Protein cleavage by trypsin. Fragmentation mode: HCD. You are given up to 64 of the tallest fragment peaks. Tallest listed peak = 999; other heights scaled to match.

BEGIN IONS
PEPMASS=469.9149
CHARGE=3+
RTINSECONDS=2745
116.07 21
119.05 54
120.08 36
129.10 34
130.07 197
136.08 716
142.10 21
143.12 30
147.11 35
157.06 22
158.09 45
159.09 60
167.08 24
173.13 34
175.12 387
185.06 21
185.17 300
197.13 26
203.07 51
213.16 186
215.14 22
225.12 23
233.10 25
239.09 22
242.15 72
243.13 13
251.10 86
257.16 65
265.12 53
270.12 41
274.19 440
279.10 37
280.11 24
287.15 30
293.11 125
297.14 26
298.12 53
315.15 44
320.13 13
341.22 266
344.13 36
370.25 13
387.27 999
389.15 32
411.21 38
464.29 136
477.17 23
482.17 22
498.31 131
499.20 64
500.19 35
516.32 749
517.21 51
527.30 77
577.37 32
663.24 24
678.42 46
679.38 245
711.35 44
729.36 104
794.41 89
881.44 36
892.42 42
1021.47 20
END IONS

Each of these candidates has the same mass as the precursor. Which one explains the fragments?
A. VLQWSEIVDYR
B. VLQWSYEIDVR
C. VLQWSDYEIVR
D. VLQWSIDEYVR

C. How many b and y ions does each candidate match? 6 for A, 7 for B, 13 for C and 7 for D.

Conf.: 0.99
Annotated peaks: 136.08 (imm(Y)), 158.09 (y1-NH3), 159.09 (imm(W)), 175.12 (y1), 185.06 (int SD-H2O), 185.17 (a2), 203.07 (int SD), 213.16 (b2), 215.14 (int EI-CO), 225.12 (int EI-H2O), 242.15 (int LQ), 243.13 (int EI), 251.10 (int DY-CO), 257.16 (y2-NH3), 265.12 (int YE-CO), 274.19 (y2), 279.10 (int DY), 287.15 (int QW-CO), 293.11 (int YE), 315.15 (int QW), 341.22 (b3), 370.25 (y3-NH3), 387.27 (y3), 389.15 (int WSD), 498.31 (y4-H2O), 516.32 (y4), 517.21 (int QWSD), 527.30 (b4), 679.38 (y5), 711.35 (b6-H2O), 729.36 (b6), 794.41 (y6), 881.44 (y7), 892.42 (b7), 1021.47 (b8)